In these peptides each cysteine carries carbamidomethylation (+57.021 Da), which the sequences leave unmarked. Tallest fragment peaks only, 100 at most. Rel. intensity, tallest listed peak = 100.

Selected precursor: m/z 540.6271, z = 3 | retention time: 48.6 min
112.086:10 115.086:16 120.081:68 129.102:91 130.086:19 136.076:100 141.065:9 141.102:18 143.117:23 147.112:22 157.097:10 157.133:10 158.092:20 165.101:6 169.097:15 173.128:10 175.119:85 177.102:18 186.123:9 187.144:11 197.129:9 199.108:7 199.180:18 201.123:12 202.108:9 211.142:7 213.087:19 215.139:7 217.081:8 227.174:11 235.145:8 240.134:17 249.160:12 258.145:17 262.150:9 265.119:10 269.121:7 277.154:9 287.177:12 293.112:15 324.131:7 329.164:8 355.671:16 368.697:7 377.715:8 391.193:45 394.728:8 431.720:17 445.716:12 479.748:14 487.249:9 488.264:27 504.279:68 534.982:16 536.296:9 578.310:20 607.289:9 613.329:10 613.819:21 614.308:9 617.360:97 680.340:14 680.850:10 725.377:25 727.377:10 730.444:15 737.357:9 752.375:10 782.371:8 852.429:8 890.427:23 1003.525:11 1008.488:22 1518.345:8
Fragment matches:
175.119: y1 +R
391.193: y3 +SE
504.279: y4 +L
617.360: y5 +L
730.444: y6 +I
258.145: b2 +KE
890.427: b7
445.716: b7++
1003.525: b8 +I
158.092: y1-NH3
487.249: y4-NH3
240.134: b2-H2O
355.671: b6-NH3++
112.086: immonium R-NH3
136.076: immonium Y
Call: KEKEPDYILLSER (prob. 99%)
Mods: none; Chemical formula: C72H118N18O24; Theoretical neutral mass: 1618.8566 Da; Mass error: +1.7 ppm; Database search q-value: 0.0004

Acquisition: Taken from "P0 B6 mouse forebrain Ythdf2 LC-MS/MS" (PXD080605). Origin (species): Mus musculus. Recorded for this sample: strain: C57BL/6; material: forebrain; time: postnatal day 0; genotype: Mettl14 conditional knockout (Nestin-Cre); treatment: Ythdf2 antibody pull-down; extract: co-immunoprecipitation, in-gel digest. The proteins were cleaved with trypsin. Spectra from Q Exactive Plus, fragmentation method HCD.